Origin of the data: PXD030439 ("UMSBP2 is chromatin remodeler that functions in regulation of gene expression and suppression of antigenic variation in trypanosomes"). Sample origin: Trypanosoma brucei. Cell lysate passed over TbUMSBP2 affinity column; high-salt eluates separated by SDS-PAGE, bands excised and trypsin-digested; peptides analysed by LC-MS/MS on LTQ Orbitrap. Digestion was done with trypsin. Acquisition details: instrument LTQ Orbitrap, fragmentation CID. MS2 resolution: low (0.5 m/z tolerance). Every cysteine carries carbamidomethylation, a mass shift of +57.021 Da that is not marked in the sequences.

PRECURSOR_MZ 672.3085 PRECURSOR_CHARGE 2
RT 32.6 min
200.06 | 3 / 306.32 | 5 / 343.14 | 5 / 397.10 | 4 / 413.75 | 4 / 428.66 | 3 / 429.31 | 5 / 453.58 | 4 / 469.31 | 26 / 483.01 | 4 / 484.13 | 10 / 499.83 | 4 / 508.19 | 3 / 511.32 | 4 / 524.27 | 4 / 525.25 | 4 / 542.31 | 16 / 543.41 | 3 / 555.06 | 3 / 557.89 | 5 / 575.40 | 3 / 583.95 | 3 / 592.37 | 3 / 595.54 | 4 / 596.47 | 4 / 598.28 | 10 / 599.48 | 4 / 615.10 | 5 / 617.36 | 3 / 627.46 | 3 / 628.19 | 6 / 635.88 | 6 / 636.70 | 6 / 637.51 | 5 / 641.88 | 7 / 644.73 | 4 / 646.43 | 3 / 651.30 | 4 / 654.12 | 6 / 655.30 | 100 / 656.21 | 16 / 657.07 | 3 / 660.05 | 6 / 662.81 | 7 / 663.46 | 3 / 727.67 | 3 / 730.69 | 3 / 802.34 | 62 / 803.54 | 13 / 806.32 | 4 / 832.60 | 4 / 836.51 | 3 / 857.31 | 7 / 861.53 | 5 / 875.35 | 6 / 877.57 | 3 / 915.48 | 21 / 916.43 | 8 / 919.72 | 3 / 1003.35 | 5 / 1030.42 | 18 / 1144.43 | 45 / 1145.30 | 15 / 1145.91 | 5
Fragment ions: 469.31 y3 +YMR, 598.28 y4 +E, 655.30 y5 +G, 802.34 y6 +F, 915.48 y7 +L, 1030.42 y8 +D, 1144.43 y9 +N, 200.06 b2 +AQ, 429.31 b4 +ND, 542.31 b5 +L, 875.35 b8 +FGE, 524.27 b5-18, 857.31 b8-18, 543.41 b5 13C, 599.48 y4 13C, 656.21 y5 13C, 916.43 y7 13C, 1145.30 y9 13C
Proposed peptide: AQNDLFGEYMR [0.99]
Modifications: none
Error: +3.6 ppm
Intensity explained: 64%
Backbone bonds with an ion: 7 of 10
Species: Trypanosoma brucei
Residues the ladder does not order: A1-Q2, Y9-R11